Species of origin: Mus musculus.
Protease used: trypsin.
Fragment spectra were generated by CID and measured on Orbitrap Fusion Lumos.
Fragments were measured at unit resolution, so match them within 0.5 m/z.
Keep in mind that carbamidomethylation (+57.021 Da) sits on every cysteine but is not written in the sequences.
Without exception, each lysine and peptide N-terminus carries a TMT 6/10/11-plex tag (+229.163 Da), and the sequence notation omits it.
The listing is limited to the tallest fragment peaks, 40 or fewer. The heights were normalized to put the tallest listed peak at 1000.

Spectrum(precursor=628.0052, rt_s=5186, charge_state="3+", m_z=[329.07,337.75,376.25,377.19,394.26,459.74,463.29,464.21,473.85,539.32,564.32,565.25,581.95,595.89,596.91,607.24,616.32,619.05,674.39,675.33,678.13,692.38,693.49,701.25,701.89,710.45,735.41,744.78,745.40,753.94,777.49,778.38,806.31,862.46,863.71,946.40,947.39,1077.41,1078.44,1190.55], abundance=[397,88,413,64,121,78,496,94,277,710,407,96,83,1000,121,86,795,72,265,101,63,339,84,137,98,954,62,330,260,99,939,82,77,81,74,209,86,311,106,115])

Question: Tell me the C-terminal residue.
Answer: Residue: lysine (K).

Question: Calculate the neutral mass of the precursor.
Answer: M = (m/z − 1.00728) × 3 = 1880.994 Da.

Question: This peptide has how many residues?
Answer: A total of 13 residues.

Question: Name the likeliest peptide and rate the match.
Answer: EVSSNAEMIQTSK
Estimated probability: 0.99

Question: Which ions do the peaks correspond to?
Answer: 595.89 [b9^2], 710.45 [b11^2], 539.32 [b8^2], 463.29 [y2], 376.25 [y1], 564.32 [y3], 692.38 [y4], 744.78 [b12-H2O^2], 1077.41 [b8], 473.85 [b7^2], 674.39 [y4-H2O], 946.40 [b7], 701.25 [b11-H2O^2], 1190.55 [b9], 1078.44 [b8 iso1], 753.94 [b12^2], 565.25 [y3 iso1], 464.21 [y2 iso1], 947.39 [b7 iso1], 693.49 [y4 iso1], 459.74 [y6-H2O^2], 377.19 [y1 iso1]

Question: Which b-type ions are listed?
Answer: b7, b8, b9, b11 and b12.